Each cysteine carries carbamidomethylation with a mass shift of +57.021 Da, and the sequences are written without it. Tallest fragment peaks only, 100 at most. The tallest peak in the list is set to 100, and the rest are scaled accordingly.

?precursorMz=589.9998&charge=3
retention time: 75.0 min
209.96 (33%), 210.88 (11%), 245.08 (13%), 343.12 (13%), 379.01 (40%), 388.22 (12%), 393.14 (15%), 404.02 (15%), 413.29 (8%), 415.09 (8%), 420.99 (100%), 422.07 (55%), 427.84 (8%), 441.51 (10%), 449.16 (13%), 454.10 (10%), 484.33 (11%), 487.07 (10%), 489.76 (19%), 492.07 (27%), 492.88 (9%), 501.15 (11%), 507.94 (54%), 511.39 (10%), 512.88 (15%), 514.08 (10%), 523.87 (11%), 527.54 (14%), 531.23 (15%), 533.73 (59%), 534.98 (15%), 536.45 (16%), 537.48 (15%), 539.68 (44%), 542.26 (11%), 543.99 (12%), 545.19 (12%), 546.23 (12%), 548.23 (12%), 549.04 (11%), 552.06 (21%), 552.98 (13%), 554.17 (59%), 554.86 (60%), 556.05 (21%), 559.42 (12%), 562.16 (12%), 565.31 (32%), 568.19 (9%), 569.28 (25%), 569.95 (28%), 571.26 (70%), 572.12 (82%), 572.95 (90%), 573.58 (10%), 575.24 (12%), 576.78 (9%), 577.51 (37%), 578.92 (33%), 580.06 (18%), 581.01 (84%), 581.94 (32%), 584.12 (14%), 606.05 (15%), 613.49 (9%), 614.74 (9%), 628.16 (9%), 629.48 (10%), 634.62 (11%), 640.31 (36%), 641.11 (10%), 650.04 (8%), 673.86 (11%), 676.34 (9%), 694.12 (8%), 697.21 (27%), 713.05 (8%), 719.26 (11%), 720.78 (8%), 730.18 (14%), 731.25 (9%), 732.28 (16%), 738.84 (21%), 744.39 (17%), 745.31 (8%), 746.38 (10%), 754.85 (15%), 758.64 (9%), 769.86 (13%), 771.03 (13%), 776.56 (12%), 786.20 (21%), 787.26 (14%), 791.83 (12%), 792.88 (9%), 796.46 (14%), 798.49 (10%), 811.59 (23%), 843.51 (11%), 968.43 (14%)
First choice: LNLEAVGVEVDQIGAIK, confident, 99%
Elemental formula: C78H134N20O26
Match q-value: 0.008
Neutral mass: 1766.978 Da
Order taken from the database: L1-E4, A5-V6, G14-I16
Peak annotations:
m/z 640.31: b6
m/z 565.31: y11++
m/z 811.59: b16++
m/z 744.39: y7
m/z 536.45: y10++
m/z 512.88: b10++
m/z 796.46: b8
m/z 388.22: y4
m/z 843.51: y8
m/z 634.62: b12++
m/z 501.15: y5
m/z 487.07: y9++
m/z 629.48: y6
m/z 641.11: b6 M+1
m/z 650.04: y13++
m/z 745.31: y7 M+1

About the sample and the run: For digestion, trypsin was used. Fragmentation type: CID. Low-resolution MS/MS; allow 0.5 m/z on fragment masses.